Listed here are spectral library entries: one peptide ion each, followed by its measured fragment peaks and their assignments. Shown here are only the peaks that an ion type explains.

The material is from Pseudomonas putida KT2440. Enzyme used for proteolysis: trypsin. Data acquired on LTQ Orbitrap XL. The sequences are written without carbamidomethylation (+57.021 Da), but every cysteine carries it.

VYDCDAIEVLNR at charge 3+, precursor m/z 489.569
102.055, Intensität 15 <immonium E>
136.075, Intensität 36 <immonium Y>
175.118, Intensität 29 <y1>
235.143, Intensität 8 <a2>
272.136, Intensität 7 <y2-NH3>
289.162, Intensität 25 <y2>
347.102, Intensität 9 <internal CDA>
385.217, Intensität 4 <y3-NH3>
402.244, Intensität 54 <y3>
501.314, Intensität 59 <y4>
612.349, Intensität 9 <y5-H2O>
630.355, Intensität 100 <y5>
653.219, Intensität 4 <b5>
724.253, Intensität 7 <b6>
743.451, Intensität 13 <y6>
Reliability: 99%

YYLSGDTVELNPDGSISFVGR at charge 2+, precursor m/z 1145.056
232.139, Intensität 16 <y2>
299.139, Intensität 32 <a2>
327.134, Intensität 34 <b2>
565.312, Intensität 14 <y5>
822.447, Intensität 35 <y8>
1034.522, Intensität 100 <y10>
1148.565, Intensität 58 <y11>
1261.655, Intensität 35 <y12>
1390.691, Intensität 56 <y13>
1489.771, Intensität 12 <y14>
1590.810, Intensität 7 <y15>
1762.892, Intensität 17 <y17>
1849.871, Intensität 17 <y18>
Reliability: 99%

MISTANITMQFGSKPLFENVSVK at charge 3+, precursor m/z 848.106
217.137, Intensität 100 <a2>
245.132, Intensität 21 <b2>
333.215, Intensität 4 <y3>
343.161, Intensität 11 <internal ENV>
906.468, Intensität 28 <y16++>
963.020, Intensität 5 <y17++>
1020.037, Intensität 12 <y18++>
1032.573, Intensität 28 <y9>
1055.551, Intensität 11 <y19++>
1106.072, Intensität 2 <y20++>
1106.582, Intensität 4 <y20++ isotope>
1149.593, Intensität 44 <y21++>
1304.715, Intensität 10 <y12>
1451.792, Intensität 6 <y13>
Reliability: 90%